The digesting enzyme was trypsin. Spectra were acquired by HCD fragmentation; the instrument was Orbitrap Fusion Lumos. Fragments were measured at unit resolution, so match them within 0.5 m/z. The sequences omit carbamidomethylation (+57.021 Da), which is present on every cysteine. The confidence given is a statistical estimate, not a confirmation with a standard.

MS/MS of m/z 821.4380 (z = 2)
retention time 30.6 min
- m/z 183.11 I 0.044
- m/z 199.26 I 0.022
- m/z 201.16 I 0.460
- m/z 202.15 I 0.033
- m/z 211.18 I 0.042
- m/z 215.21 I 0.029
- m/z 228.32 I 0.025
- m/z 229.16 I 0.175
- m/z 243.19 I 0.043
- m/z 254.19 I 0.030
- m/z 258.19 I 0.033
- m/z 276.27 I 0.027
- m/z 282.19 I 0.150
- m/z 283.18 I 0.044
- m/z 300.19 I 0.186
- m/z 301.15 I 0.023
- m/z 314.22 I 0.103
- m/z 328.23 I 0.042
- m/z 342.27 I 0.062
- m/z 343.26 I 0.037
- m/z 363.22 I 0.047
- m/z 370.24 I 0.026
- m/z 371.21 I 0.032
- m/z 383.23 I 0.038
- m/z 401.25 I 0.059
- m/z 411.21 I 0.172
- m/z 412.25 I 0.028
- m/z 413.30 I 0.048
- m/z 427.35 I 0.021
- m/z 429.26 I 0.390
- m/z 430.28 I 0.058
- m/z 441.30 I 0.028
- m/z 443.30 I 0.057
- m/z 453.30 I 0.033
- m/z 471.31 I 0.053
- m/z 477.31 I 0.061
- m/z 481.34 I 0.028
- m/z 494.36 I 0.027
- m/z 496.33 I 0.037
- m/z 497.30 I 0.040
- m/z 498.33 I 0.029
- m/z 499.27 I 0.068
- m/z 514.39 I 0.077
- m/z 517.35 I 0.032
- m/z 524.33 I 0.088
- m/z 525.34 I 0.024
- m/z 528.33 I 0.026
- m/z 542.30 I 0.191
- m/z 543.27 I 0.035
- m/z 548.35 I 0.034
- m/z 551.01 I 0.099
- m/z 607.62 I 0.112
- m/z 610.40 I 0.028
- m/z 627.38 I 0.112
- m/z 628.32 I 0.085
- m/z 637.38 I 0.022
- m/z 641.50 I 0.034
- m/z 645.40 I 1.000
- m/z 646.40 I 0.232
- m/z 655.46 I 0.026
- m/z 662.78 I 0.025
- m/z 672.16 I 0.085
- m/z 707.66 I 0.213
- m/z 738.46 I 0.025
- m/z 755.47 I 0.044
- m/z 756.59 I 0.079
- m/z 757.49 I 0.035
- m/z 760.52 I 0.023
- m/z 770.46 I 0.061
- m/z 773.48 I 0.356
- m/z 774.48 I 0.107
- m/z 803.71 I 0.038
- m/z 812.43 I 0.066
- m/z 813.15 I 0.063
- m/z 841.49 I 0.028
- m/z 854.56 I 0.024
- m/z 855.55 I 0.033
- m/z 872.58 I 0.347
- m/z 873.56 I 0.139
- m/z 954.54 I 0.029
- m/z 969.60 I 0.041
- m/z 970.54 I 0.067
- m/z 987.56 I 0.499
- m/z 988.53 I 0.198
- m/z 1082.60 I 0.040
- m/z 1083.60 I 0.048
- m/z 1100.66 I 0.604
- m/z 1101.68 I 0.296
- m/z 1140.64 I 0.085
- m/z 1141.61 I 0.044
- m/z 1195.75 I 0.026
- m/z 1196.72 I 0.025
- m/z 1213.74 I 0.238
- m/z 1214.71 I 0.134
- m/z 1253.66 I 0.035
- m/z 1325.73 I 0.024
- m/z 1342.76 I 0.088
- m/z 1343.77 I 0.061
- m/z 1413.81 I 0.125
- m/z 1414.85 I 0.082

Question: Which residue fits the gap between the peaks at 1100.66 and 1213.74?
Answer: The spacing of 113.08 matches leucine or isoleucine (L/I), whose residue mass is 113.08.

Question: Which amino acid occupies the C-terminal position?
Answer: Lysine, symbol K.

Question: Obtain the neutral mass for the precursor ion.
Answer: Neutral mass = 2 × (m/z − 1.00728) = 1640.861 Da.

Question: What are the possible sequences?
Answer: GELELLEAVNQALDK, 99%

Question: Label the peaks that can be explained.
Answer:
282.19  b3-H2O
300.19  b3
401.25  a4
411.21  b4-H2O
429.26  b4
430.28  b4+i
514.39  a5
524.33  b5-H2O
542.30  b5
543.27  b5+i
551.01  y10²⁺
607.62  y11²⁺
627.38  a6
637.38  b6-H2O
655.46  b6
672.16  y12²⁺
770.46  y7-NH3
841.49  y8-NH3
855.55  b8
954.54  b9
969.60  y9-H2O
970.54  y9-NH3
987.56  y9
988.53  y9+i
1082.60  y10-H2O
1083.60  y10-NH3
1100.66  y10
1101.68  y10+i
1195.75  y11-H2O
1213.74  y11
1214.71  y11+i
1325.73  y12-NH3
1342.76  y12
1343.77  y12+i

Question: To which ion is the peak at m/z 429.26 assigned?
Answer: The peak at m/z 429.26 is assigned to b4, which represents the first 4 residues (GELE), charge 1+.

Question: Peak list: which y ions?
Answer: y9, y10, y11 and y12.

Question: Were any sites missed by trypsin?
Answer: Missed cleavages: none.